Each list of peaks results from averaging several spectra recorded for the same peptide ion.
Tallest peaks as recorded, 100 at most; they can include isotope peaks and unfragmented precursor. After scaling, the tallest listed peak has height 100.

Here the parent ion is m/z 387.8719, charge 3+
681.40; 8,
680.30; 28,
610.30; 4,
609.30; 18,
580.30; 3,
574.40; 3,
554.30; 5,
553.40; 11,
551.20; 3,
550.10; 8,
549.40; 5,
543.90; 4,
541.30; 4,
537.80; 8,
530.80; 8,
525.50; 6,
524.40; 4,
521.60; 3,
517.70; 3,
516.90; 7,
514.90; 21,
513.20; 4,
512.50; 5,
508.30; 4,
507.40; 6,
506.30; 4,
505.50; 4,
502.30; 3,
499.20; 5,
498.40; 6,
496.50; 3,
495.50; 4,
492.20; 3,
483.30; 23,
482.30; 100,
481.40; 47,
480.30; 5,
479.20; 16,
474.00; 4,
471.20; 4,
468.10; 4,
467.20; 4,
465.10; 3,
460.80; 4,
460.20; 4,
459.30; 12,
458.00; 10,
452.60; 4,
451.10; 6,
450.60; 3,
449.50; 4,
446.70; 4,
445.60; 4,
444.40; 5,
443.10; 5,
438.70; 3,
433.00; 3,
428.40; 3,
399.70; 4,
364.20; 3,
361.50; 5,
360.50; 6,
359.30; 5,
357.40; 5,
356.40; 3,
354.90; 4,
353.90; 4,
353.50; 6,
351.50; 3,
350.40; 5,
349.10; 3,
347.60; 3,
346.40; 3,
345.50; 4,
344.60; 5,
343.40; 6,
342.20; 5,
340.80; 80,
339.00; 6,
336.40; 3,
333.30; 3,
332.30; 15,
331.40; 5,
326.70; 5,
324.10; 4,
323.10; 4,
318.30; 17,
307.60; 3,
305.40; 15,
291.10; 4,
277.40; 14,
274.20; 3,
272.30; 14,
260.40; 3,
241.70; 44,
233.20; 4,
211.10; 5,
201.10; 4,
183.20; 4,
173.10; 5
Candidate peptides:
1. DHDLQAPIPR - 0.85
Monoisotopic mass: 1160.5938 Da; Explained intensity: 45%
Ion assignments: y2 272.30, y4 482.30, y5 553.40, y5++ 277.40, b4 481.40, b5 609.30, b5++ 305.40, b6 680.30, b6++ 340.80, y9-H2O++ 514.90, y4 iso1 483.30, y5 iso1 554.30, b5 iso1 610.30

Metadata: The analysed material came from Schizosaccharomyces pombe. Fragment ions were generated by CID. Fragments were measured at unit resolution, so match them within 0.5 m/z.